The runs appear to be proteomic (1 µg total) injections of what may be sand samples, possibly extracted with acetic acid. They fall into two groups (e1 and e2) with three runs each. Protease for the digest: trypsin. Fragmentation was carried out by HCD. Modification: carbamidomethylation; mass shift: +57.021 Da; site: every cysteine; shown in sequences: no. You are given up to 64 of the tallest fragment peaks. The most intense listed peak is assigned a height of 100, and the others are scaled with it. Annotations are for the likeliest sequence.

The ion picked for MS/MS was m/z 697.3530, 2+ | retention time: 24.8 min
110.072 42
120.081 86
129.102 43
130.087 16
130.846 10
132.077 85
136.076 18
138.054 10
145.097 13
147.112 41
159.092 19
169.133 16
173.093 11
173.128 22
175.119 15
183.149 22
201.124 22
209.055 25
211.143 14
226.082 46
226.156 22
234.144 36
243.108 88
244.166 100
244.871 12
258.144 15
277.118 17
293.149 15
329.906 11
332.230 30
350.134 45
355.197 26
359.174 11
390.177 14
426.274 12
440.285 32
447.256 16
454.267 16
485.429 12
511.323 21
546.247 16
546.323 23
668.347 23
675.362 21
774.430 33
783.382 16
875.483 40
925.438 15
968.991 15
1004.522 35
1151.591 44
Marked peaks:
147.112 y1
332.230 y3
447.256 y4
546.323 y5
675.362 y6
774.430 y7
875.483 y8
1004.522 y9
1151.591 y10
243.108 b2
390.177 b3
129.102 y1-H2O
130.087 y1-NH3
226.082 b2-NH3
120.081 imm(F)
ID: NQFETVEVDGKK (prob. 99%)
Formula: C60H96N16O22
Calculated monoisotopic mass: 1392.6885 Da
Error: +2.1 ppm
Matched intensity: 41%
Cleavages seen: 9 of 11
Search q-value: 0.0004
Precursor neutral mass: 1392.691 Da